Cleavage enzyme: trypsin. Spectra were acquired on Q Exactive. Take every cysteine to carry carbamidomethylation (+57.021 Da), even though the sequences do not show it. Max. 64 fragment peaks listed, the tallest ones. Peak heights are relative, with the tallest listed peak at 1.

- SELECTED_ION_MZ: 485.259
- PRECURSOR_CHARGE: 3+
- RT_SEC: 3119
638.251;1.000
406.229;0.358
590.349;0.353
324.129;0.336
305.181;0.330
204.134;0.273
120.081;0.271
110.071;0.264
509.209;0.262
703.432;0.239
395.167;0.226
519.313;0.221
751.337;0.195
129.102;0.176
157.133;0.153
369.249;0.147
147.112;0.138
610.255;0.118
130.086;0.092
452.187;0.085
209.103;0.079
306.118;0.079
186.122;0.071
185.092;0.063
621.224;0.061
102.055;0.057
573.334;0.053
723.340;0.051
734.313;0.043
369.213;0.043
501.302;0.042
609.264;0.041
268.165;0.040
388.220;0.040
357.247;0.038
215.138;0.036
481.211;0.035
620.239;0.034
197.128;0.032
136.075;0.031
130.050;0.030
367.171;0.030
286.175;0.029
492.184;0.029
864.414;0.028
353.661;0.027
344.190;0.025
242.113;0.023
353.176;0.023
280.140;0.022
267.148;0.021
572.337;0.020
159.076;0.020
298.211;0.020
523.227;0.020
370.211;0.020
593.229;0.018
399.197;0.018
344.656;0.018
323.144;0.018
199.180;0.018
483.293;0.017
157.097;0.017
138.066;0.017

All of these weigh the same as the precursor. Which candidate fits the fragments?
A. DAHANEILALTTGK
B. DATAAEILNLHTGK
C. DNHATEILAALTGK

Option A.

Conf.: 99%
Explained peaks:
m/z 638.251: b6
m/z 406.229: y4
m/z 590.349: y6
m/z 324.129: b3
m/z 305.181: y3
m/z 204.134: y2
m/z 110.071: imm. H
m/z 509.209: b5
m/z 703.432: y7
m/z 395.167: b4
m/z 519.313: y5
m/z 751.337: b7
m/z 129.102: y1-H2O
m/z 147.112: y1
m/z 610.255: a6
m/z 130.086: y1-NH3
m/z 452.187: int(HANE)
m/z 209.103: int(AH)
m/z 306.118: b3-H2O
m/z 186.122: y2-H2O
m/z 621.224: b6-NH3
m/z 102.055: imm. E
m/z 723.340: a7
m/z 734.313: b7-NH3
m/z 501.302: y5-H2O
m/z 268.165: int(ALT-H2O)
m/z 388.220: y4-H2O
m/z 215.138: int(LT)
m/z 481.211: a5
m/z 620.239: b6-H2O
m/z 197.128: int(LT-H2O)
m/z 367.171: a4
m/z 286.175: int(ALT)
m/z 492.184: b5-NH3
m/z 864.414: b8
m/z 280.140: int(AHA)
m/z 572.337: y6-H2O
m/z 159.076: a2
m/z 298.211: int(ILA)
m/z 323.144: int(HAN)